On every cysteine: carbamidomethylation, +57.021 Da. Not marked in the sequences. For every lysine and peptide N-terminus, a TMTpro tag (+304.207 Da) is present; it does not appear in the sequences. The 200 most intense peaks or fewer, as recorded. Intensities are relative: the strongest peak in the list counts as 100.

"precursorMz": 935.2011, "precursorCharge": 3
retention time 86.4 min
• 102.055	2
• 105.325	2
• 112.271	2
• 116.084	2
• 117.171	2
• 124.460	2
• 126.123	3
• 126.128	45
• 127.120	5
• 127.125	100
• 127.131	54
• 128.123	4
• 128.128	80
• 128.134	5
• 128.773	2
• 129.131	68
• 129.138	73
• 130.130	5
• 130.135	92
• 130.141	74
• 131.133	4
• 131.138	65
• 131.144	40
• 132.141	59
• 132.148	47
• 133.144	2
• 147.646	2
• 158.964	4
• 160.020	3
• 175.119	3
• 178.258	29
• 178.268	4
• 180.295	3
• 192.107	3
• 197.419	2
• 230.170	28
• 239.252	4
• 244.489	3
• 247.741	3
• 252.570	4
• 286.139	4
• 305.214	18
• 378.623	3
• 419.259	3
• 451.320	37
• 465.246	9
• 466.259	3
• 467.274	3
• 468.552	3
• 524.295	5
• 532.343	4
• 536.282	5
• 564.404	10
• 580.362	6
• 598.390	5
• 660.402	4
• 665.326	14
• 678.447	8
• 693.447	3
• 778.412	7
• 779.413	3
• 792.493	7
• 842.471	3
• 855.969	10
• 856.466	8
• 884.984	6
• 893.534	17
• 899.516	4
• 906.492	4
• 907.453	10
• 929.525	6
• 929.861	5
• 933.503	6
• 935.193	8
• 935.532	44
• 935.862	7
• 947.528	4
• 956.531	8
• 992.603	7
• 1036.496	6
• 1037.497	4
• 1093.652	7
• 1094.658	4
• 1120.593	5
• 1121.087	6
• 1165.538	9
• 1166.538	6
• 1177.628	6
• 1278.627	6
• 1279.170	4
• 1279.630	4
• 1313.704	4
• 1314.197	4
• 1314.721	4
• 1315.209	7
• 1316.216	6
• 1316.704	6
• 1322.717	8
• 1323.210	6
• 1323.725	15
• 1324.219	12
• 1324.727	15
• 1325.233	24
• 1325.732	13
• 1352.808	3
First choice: CAELEEELKTVTNNLK (probable)
Modified residues: only the fixed ones
Calculated monoisotopic mass: 2802.5619 Da
Cleavages seen: 15 of 15
From protein: Tropomyosin alpha-1 chain (Tpm1, P58771)
Location: 190-205
Species: Mus musculus
Residues whose order the peaks leave open: none
Interpreted peaks: imm(E) at 102.055; reporter ion at 126.123; reporter ion at 126.128; reporter ion at 127.120; reporter ion at 127.125; reporter ion at 127.131; reporter ion at 128.123; reporter ion at 128.128; reporter ion at 128.134; reporter ion at 129.131; reporter ion at 129.138; reporter ion at 130.130; reporter ion at 130.135; reporter ion at 130.141; reporter ion at 131.133; reporter ion at 131.138; reporter ion at 131.144; reporter ion at 132.141; reporter ion at 132.148; reporter ion at 133.144; whole tag at 305.214; y1 at 451.320; b1 at 465.246; b2 at 536.282; y2 at 564.404; b3 at 665.326; y3 at 678.447; b4 at 778.412; b4 13C at 779.413; y4 at 792.493; b9^2 at 855.969; b9^2 13C at 856.466; y5 at 893.534; b10^2 at 906.492; b5 at 907.453; precursor-NH3^3 at 929.525; precursor-NH3^3 13C at 929.861; precursor^3 at 935.193; y6 at 992.603; b6 at 1036.496; b6 13C at 1037.497; y7 at 1093.652; y7 13C at 1094.658; b14^2 at 1120.593; b14^2 13C at 1121.087; b7 at 1165.538; b7 13C at 1166.538; b8 at 1278.627; b8 13C at 1279.630

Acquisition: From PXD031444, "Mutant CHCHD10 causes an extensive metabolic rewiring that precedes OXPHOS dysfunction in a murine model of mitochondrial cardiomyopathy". The sample is from Mus musculus. Sample details: material: heart. Protein digestion was performed with trypsin. The instrument was Orbitrap Fusion Lumos, and the fragmentation method was HCD.